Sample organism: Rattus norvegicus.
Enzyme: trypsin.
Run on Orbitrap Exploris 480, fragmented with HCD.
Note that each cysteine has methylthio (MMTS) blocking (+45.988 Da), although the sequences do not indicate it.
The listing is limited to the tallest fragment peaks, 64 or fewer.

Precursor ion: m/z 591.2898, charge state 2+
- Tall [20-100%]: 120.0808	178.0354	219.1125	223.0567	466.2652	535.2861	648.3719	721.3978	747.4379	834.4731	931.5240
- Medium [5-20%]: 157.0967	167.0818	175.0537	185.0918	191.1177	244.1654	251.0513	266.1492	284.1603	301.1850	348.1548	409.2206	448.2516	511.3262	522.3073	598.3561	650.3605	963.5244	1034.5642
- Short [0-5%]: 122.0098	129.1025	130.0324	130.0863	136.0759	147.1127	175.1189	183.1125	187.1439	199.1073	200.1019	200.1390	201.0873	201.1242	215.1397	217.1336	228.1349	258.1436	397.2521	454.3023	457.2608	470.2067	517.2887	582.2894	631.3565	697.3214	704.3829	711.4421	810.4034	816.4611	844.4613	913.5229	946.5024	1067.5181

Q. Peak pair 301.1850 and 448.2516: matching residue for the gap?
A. Taking the difference yields 147.0666, in agreement with phenylalanine (F), residue mass 147.0684.

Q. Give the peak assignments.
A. 466.27 -> y9(2+), 834.47 -> y8, 931.52 -> y9, 648.37 -> y6, 223.06 -> a2, 747.44 -> y7, 120.08 -> immonium F, 535.29 -> y5, 185.09 -> int(PS), 251.05 -> b2, 157.10 -> int(PS-CO), 284.16 -> y3-NH3, 167.08 -> int(PS-H2O), 301.19 -> y3, 244.17 -> y2, 448.25 -> y4, 122.01 -> a1, 147.11 -> y1, 129.10 -> y1-H2O, 816.46 -> y8-H2O, 183.11 -> int(IS-H2O), 457.26 -> y9-H2O(2+), 201.12 -> int(IS), 199.11 -> int(TP), 130.09 -> y1-NH3

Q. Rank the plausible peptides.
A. CTPSVISFGPK (confidence 99%)
Further peaks fit a co-eluting peptide: FAELAQIYAR, charge 2, m/z 591.32; its peaks: 175.12 -> y1, 219.11 -> b2, 348.15 -> b3, 409.22 -> y3, 650.36 -> y5, 721.40 -> y6, 963.52 -> y8, 1034.56 -> y9